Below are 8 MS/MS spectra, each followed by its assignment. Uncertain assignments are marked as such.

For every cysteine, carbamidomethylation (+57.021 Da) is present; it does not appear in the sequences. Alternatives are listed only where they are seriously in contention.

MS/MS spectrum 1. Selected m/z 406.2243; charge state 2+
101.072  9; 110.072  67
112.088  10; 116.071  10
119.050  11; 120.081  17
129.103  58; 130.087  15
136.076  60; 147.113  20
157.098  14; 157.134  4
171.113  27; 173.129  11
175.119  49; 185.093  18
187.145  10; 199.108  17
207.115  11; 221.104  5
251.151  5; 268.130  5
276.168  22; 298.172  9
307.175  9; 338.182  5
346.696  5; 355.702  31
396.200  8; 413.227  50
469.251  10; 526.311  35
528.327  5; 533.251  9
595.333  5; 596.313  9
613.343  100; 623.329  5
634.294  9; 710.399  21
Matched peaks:
110.072 Imm-H
112.088 Imm-R-NH3
171.113 b2
175.119 y1
268.130 b3-H2O
396.200 y3-NH3
413.227 y3
526.311 y4
623.329 y5-H2O
Leading candidate: VADITHR [weak]

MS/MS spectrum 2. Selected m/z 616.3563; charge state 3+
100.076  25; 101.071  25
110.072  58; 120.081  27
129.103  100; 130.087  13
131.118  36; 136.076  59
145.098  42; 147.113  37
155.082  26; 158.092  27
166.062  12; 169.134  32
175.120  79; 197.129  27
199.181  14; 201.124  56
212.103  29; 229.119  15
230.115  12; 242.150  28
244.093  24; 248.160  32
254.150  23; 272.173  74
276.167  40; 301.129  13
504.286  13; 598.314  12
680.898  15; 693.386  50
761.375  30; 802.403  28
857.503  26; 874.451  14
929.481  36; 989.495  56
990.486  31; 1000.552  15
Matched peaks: none
Leading candidate: unassigned

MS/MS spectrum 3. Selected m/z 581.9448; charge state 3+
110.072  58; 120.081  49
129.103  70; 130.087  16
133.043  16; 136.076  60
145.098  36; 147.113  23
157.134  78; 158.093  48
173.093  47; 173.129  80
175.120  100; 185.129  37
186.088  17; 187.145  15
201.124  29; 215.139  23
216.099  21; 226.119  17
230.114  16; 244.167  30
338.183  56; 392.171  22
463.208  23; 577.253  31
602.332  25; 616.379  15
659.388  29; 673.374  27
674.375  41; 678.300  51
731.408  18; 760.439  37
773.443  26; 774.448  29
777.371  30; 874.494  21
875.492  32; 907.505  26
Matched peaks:
110.072 Imm-H
129.103 y1-H2O
130.087 y1-NH3
147.113 y1
Leading candidate: M[+15.9949]PSVNGSQNHSRQASK [very weak]; NATGALLNMTHSDENR [very weak]

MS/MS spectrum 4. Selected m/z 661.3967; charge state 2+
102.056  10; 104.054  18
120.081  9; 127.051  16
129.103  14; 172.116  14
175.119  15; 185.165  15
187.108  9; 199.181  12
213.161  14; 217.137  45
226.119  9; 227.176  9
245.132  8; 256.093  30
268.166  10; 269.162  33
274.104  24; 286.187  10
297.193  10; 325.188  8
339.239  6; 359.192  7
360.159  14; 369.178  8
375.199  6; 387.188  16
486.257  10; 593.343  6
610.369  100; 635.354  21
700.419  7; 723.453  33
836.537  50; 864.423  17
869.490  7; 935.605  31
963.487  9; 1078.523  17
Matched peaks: none
Leading candidate: none found

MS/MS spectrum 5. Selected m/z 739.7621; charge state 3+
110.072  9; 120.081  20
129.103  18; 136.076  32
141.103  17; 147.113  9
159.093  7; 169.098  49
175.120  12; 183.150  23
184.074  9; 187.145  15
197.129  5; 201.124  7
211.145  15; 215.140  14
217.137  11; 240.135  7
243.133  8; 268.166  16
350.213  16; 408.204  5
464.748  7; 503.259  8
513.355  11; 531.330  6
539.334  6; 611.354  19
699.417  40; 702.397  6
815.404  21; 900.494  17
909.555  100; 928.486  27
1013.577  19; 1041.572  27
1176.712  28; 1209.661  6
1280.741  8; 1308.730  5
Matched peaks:
141.103 PA-CO internal
169.098 PA internal
175.120 y1
183.150 LP-CO internal
187.145 LT-CO internal
197.129 VP internal
211.145 LP internal
215.140 LT internal
240.135 PAA internal
268.166 PAV internal
350.213 y7++
408.204 b8++
464.748 b9++
503.259 b5
531.330 y5
699.417 y7
815.404 b8
900.494 a9
909.555 y9
928.486 b9
1013.577 b21-NH3++
1041.572 b10
1176.712 y12
1209.661 b12
1280.741 a13
1308.730 b13
Leading candidate: GSTTRPSQILPAVPLPAALTAR [strong]
Molecular formula: C98H169N29O29; Order taken from the database: G1-R5, P6-Q8, P11-A12, P14-L15, P16-A17, A18-A21

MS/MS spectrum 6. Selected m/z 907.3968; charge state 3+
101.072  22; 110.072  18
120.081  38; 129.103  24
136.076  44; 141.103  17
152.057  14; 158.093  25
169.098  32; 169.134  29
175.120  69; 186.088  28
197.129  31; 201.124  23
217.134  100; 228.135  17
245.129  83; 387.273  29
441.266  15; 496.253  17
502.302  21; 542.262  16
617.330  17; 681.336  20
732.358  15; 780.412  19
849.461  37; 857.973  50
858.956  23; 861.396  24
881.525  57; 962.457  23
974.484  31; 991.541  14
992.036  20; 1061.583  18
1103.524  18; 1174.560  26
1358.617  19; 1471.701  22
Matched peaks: none
Leading candidate: no peptide assigned

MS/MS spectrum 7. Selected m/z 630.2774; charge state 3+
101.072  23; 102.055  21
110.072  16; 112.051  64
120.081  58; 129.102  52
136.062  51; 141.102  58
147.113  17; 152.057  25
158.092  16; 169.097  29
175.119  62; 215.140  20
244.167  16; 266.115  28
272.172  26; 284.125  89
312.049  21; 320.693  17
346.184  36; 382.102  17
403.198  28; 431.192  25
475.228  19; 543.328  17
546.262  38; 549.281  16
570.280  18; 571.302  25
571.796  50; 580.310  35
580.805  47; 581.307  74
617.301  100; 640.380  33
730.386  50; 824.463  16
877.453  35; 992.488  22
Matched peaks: none
Leading candidate: no peptide assigned

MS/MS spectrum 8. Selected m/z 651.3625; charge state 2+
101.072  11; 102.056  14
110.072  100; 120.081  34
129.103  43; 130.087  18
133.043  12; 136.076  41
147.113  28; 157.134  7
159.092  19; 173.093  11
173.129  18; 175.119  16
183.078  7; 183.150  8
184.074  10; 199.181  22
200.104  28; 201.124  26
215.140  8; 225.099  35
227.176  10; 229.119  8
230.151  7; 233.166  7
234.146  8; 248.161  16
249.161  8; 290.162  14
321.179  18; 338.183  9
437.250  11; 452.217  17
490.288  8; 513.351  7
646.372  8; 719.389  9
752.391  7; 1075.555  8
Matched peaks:
101.072 Imm-Q
102.056 Imm-E
175.119 y1
199.181 a2
227.176 b2
719.389 y6
1075.555 y9
Leading candidate: LIQEVMAQLTR [very weak]

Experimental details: The sample was sourced from Neurospora crassa. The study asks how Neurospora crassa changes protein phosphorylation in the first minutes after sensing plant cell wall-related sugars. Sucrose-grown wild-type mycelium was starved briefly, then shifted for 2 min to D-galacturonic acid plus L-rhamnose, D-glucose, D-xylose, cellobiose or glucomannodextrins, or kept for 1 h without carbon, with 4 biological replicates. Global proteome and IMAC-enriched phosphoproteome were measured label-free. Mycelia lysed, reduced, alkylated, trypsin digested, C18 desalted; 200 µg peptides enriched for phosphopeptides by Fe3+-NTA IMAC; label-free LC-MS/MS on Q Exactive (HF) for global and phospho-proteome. Proteins were cut into peptides with trypsin.